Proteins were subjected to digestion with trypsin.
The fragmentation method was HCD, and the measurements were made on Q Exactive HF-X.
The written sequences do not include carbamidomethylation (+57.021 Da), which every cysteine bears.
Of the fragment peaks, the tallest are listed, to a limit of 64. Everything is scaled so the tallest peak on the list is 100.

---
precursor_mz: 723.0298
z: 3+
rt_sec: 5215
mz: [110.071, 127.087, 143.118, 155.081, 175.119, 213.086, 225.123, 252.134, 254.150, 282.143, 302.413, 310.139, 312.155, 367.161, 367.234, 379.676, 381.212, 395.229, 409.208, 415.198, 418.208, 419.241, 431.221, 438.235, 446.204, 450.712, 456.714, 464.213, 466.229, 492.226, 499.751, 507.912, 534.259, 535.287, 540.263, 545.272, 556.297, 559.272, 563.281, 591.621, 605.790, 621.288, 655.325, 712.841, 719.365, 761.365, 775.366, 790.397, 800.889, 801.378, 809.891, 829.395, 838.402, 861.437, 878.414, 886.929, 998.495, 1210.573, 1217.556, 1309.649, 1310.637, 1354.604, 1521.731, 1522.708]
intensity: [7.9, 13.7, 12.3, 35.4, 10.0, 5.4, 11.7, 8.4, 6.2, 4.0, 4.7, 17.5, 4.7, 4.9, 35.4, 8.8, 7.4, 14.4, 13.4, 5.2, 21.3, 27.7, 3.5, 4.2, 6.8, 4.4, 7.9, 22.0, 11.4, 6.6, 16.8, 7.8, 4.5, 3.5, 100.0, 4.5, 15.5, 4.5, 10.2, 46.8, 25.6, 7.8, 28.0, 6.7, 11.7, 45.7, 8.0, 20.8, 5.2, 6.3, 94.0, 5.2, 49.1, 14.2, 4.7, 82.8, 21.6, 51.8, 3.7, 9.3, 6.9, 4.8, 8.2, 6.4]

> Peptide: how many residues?
Its length is 20 residues.

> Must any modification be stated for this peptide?
Yep: cyclisation to pyroglutamate on the N-terminus.

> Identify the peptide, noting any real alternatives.
(-17.03)-QLGLPGPPDVPDHAAYHPFR
Confidence in the match: confident

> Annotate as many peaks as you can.
imm. H	110.071
internal PG-CO	127.087
internal PG	155.081
y1	175.119
internal PD	213.086
b2	225.123
internal PGP	252.134
a3	254.150
b3	282.143
internal PPD	310.139
internal PDV	312.155
internal GPPD	367.161
a4	367.234
b4	395.229
internal PPDV	409.208
y3	419.241
y7++	431.221
internal PGPPD	464.213
y8++	499.751
y4	556.297
internal PGPPDV	563.281
y10++	605.790
internal PPDVPD	621.288
y11++	655.325
y12++	712.841
y5	719.365
y13++	761.365
y6	790.397
y14-H2O++	800.889
y14-NH3++	801.378
y14++	809.891
y15-H2O++	829.395
y15++	838.402
y7	861.437
y16-NH3++	878.414
y16++	886.929
y8	998.495
y10	1210.573
y11	1309.649
y13	1521.731

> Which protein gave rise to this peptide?
Inter-alpha-trypsin inhibitor heavy chain H4 (ITIH4, Q14624), residues 669 to 688.

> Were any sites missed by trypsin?
Missed cleavages: none.